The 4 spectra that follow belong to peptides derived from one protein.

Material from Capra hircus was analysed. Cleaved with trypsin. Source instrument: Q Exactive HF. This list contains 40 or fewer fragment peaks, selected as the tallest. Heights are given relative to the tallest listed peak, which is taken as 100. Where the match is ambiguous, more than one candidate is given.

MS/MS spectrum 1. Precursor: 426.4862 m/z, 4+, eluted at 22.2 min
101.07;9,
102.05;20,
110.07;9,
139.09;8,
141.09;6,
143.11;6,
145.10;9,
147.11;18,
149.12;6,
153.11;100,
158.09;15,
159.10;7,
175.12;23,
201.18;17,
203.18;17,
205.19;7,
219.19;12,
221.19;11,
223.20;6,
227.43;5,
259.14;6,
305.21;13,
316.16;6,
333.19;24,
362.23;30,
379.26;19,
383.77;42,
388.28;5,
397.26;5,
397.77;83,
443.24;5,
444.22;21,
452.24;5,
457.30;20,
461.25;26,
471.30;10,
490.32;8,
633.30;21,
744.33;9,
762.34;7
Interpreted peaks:
imm Q 101.07
imm E 102.05
y1-17 158.09
y1 175.12
y2-17 259.14
y3-17 316.16
y3 333.19
b1 362.23
b2^2 397.77
y4-18 443.24
y4-17 444.22
y4 461.25
b3^2 471.30
y6 633.30
y7-18 744.33
y7 762.34
Peptide candidates:
1. (+304.21)-GK(+304.21)FEGDQGTR 99%

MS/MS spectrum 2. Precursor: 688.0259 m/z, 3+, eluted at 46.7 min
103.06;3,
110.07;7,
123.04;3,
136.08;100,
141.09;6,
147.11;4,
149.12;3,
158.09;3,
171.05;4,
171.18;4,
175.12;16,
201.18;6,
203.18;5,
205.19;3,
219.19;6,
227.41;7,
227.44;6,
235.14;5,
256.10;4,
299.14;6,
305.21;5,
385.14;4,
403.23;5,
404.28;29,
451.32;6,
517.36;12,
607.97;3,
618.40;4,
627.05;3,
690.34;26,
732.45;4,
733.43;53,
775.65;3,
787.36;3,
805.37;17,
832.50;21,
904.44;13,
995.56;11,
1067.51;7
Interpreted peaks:
imm Y 136.08
y1-17 158.09
y1 175.12
whole tag 305.21
y3 403.23
b1 404.28
b2 517.36
b3 618.40
y6 690.34
b4 733.43
y7-18 787.36
y7 805.37
b5 832.50
y8 904.44
b6 995.56
y9 1067.51
Peptide candidates:
1. (+304.21)-VITDVYYVDGTEVER 99%

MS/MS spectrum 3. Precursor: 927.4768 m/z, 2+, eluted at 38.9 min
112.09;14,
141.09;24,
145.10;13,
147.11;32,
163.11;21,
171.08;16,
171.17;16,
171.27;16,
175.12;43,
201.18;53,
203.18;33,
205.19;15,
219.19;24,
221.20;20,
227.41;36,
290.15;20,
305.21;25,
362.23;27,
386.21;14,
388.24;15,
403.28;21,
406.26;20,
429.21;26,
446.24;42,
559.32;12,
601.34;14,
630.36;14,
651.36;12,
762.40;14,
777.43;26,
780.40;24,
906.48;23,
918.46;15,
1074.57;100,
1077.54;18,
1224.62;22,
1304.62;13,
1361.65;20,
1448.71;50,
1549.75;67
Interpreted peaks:
imm R-17 112.09
y1 175.12
b1 406.26
y4-17 429.21
y4 446.24
y5 559.32
y6 630.36
b4 651.36
b5-18 762.40
y7 777.43
b5 780.40
y8 906.48
y10 1074.57
b8 1077.54
b9 1224.62
y14 1448.71
Peptide candidates:
1. (+304.21)-TSGTEPAEFALPSSR 99%

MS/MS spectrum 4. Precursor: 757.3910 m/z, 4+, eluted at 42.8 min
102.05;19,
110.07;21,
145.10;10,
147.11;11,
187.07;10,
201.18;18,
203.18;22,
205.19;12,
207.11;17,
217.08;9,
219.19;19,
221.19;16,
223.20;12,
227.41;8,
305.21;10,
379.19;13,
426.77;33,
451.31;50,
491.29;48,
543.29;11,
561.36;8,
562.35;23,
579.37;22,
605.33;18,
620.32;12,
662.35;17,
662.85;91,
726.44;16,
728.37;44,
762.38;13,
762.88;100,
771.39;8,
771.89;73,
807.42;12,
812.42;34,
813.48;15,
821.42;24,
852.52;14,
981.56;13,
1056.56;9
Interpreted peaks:
imm E 102.05
int(EG) 187.07
int(SE) 217.08
b2^2 426.77
y1 451.31
b3^2 491.29
y2-18 561.36
y2-17 562.35
y2 579.37
b5^2 605.33
b6^2 662.85
y3 726.44
b7^2 728.37
b8-18^2 762.88
b8^2 771.89
b9-18^2 812.42
y4 813.48
b9^2 821.42
b2 852.52
b3 981.56
y7 1056.56
Peptide candidates:
1. (+304.21)-K(+304.21)DEPMDMSVLSEGGESFQK(+304.21) 99%

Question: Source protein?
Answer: TP53-binding protein 1 (TP53BP1, A0A452E2Y2).